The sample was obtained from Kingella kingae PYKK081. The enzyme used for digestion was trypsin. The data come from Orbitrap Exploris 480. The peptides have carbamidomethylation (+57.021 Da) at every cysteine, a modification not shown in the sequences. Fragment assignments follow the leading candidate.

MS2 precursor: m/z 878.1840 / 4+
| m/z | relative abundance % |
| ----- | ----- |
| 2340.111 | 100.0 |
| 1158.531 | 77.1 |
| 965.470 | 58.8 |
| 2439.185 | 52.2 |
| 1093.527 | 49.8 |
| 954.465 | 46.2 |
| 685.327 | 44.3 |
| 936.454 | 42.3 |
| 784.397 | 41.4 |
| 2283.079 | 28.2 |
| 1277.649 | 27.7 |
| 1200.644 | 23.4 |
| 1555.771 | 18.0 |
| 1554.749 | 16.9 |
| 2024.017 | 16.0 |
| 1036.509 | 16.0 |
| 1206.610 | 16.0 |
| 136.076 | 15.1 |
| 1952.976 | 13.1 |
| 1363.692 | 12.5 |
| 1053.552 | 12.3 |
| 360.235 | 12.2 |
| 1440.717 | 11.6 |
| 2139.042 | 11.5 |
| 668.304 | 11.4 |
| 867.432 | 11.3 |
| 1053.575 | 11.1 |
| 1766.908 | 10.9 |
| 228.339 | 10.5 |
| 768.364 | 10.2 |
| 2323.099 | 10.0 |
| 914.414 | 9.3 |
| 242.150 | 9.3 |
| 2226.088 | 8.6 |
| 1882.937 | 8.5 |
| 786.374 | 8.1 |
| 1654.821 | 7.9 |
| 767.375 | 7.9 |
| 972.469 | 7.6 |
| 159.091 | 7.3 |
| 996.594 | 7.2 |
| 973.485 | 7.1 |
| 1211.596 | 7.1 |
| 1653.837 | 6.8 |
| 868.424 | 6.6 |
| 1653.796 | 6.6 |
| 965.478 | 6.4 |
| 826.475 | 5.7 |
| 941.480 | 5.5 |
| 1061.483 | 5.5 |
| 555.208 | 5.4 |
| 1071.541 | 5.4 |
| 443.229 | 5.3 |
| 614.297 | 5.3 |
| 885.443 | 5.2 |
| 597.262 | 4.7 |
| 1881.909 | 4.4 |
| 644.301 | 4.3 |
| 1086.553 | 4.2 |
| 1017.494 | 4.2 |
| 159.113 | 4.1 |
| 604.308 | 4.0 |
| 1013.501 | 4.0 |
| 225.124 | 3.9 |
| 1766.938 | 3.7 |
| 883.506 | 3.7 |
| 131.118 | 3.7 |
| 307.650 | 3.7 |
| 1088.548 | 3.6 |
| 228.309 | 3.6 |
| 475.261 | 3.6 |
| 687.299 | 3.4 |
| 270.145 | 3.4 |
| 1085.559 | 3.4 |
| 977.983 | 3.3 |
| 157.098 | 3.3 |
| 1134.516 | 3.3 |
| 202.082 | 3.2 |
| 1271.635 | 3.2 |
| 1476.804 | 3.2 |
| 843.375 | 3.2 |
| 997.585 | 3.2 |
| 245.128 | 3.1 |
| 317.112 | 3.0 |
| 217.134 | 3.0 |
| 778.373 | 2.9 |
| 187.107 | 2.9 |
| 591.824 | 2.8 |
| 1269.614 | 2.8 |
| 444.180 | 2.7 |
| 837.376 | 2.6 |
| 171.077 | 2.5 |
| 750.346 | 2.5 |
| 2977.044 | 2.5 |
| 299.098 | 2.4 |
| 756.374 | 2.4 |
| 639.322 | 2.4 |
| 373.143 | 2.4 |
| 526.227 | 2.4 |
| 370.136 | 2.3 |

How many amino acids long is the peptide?
35 residues.

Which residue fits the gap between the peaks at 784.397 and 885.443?
The observed gap, 101.046, agrees with the residue mass of threonine (T), 101.048.

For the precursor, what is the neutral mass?
3508.707 Da, i.e. (m/z − 1.00728) × 4.

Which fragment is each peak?
360.235,y3 +GRK
475.261,y4 +D
159.091,y4+++
604.308,y5 +E
767.375,y6 +Y
868.424,y7 +T
965.470,y8 +P
1036.509,y9 +A
1093.527,y10 +G
1206.610,y11 +L
1277.649,y12 +A
639.322,y12++
1440.717,y13 +Y
1554.749,y14 +N
1653.837,y15 +V
1766.908,y16 +L
1881.909,y17 +D
941.480,y17++
1952.976,y18 +A
2024.017,y19 +A
2139.042,y20 +D
2226.088,y21 +S
2283.079,y22 +G
2340.111,y23 +G
2439.185,y24 +V
1269.614,y25++ +V
1363.692,y27++ +TS
242.150,b2 +LQ
614.297,b6
685.327,b7 +A
784.397,b8 +V
885.443,b9 +T
972.469,b10 +S
1071.541,b11 +V
750.346,y6-NH3
2323.099,y23-NH3
1211.596,y24-NH3++
225.124,b2-NH3
597.262,b6-NH3
668.304,b7-NH3
867.432,b9-H2O
954.465,b10-H2O
1053.552,b11-H2O
157.098,int. VG
159.113,int. SV-CO
187.107,int. SV
202.082,int. SN
270.145,int. APT
317.112,int. GGSD
136.076,immonium Y

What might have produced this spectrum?
LQGSNNAVTSVVGGSDAADLVNYALGAPTYEDGRK [0.99]